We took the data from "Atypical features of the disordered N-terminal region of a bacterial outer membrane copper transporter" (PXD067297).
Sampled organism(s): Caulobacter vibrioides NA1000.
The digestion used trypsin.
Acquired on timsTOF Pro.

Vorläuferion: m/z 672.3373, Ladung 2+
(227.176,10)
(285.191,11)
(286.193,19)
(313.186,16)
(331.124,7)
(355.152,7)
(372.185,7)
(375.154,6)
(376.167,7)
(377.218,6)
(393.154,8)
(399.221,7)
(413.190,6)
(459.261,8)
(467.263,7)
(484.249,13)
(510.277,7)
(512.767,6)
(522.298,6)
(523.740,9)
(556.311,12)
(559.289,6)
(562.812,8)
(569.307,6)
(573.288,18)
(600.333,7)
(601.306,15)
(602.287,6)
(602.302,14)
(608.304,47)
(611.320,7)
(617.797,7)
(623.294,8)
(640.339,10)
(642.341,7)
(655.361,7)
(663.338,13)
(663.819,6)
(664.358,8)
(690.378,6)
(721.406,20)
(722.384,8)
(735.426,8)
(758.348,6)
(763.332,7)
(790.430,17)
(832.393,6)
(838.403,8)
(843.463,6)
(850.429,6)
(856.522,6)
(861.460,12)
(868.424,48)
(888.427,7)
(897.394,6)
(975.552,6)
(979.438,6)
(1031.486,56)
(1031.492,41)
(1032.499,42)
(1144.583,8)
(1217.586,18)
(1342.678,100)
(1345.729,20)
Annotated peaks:
- 608.304: y5
- 868.424: y7 +M(ox)I
- 1031.492: y8 +Y
- 1144.583: y9 +L
- 601.306: y10²⁺ +G
- 313.186: b4
- 623.294: b6 +YM(ox)
- 850.429: y7-H2O
- 569.307: y10-CH4SO²⁺
- 559.289: b6-CH4SO
- 979.438: b9-H2O
- 285.191: a4
- 640.339: parent-CH4SO²⁺
- 663.338: parent-H2O²⁺
- 663.819: parent-NH3²⁺
- 1032.499: y8 iso1
ID: AAGLYM(ox)IC(cam)TISK (secure)
Formula: C58H98N14O18S2 | Explained intensity: 33% | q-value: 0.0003 | From protein: Branched-chain-amino-acid aminotransferase (ilvE, A0A0H3CB77) | Protein positions: 160-171 | Species: Caulobacter vibrioides | Neutral mass: 1342.660 Da